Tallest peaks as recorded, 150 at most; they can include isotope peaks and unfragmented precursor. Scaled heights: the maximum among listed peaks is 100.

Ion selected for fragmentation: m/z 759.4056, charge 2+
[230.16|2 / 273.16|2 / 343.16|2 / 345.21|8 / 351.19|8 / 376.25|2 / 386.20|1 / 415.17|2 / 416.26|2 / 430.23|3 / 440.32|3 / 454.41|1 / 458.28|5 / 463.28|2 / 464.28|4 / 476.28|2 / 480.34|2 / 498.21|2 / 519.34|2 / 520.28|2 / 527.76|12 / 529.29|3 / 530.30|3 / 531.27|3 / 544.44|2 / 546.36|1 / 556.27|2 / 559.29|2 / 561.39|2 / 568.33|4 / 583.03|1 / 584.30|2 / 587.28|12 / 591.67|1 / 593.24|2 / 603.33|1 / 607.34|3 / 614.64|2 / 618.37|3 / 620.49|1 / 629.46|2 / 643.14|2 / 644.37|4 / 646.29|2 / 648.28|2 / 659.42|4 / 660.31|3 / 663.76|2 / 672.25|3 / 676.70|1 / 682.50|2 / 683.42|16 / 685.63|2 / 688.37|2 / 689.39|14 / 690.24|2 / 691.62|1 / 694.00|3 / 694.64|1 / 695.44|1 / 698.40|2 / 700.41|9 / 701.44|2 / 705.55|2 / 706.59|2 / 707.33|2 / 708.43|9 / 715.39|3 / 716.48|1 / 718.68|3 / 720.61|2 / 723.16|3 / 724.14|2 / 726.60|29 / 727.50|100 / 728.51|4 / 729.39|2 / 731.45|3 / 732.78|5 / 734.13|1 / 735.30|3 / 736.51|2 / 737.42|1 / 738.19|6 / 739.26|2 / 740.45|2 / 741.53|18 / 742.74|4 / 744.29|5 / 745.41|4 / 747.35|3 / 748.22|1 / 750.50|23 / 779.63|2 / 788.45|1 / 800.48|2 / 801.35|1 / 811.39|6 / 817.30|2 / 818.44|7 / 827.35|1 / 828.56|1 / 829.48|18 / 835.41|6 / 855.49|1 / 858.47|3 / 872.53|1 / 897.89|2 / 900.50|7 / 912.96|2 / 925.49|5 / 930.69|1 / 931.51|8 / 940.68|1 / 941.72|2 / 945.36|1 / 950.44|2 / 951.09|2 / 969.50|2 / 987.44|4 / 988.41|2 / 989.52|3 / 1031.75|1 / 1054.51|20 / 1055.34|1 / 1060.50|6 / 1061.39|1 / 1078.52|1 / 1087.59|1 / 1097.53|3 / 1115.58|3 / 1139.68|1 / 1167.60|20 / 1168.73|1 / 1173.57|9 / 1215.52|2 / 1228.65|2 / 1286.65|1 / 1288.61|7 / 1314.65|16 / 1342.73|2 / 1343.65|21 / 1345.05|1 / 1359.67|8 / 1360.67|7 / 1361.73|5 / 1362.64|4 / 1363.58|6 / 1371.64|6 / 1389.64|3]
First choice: [+229.1629]-DIELEASQLDR - 99%
Calculated monoisotopic mass: 1516.7936 Da | Mass error: +2.0 ppm | Backbone bonds with an ion: 10 of 10 | Organism: Homo sapiens | Order not fixed by the main ion series: none
Ions assigned: y2-17 at 273.16, b1 at 345.21, a2 at 430.23, b2-18 at 440.32, b2 at 458.28, y4 at 531.27, a3 at 559.29, b3 or y10^2+ at 587.28, y5 at 618.37, b4-18 at 682.50, b4-17 at 683.42, y6 at 689.39, y6 isotope at 690.24, b4 at 700.41, b4 isotope at 701.44, prec-18^2+ at 750.50, b5-18 at 811.39, y7 at 818.44, b5 at 829.48, b6 at 900.50, y8 at 931.51, b7 at 987.44, b7 isotope at 988.41, y9 at 1060.50, y9 isotope at 1061.39, b8-18 at 1097.53, b8 at 1115.58, y10 at 1173.57, b9 at 1228.65, b10 at 1343.65

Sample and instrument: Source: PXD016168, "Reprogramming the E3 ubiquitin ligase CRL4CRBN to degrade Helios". Sample from Homo sapiens. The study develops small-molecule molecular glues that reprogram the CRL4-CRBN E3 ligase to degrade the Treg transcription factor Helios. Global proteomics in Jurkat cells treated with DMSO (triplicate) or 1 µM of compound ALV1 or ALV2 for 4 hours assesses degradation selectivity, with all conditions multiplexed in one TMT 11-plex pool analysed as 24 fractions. Experimental condition: run type: fraction series; strain: Jurkat; material: cells; health: T-cell acute lymphoblastic leukemia cell line; time: 4 hours; tmt channels: vehicle (DMSO) x3, ALV1 1 µM, ALV2 1 µM; fraction: 4. Digestion: trypsin. Instrument: Orbitrap Fusion Lumos, CID. MS2 resolution: low (0.5 m/z tolerance).